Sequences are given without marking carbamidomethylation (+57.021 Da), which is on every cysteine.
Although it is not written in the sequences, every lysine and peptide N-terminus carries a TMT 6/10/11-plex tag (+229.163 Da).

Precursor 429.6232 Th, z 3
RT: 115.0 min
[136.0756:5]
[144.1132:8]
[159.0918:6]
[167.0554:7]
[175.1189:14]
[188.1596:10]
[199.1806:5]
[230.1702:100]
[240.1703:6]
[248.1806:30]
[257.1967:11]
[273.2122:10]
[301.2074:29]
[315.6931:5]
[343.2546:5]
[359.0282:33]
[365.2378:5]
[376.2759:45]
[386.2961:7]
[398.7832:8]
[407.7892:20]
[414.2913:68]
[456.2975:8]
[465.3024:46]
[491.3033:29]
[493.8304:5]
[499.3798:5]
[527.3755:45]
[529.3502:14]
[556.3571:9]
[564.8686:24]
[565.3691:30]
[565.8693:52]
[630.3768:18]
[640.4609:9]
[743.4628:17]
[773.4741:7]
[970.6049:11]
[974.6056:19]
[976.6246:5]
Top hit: ALILRDK
Conf.: very high, 99%
Modified residues: only the fixed ones
Cleavages seen: 6 of 6
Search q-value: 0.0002
Observed mass: 1285.848 Da
Stretches of unproven order: none
Peak assignments:
230.17 whole tag
273.21 a1
301.21 b1
315.69 y3-NH3++
376.28 y1
386.30 a2
398.78 b5++
414.29 b2
456.30 b6++
491.30 y2
493.83 y6++
499.38 a3
527.38 b3
630.38 y3-NH3
640.46 b4
743.46 y4-NH3

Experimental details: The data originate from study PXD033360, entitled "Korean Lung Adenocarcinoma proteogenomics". Derived from Homo sapiens. The sample: material: lung tissue; clinical group: never-smoker lung adenocarcinoma without EGFR or ALK alteration; extract: tryptic peptides, high-pH reversed-phase fraction, global proteome; fraction: 1. Protease: trypsin. Spectra from Q Exactive, fragmentation method HCD.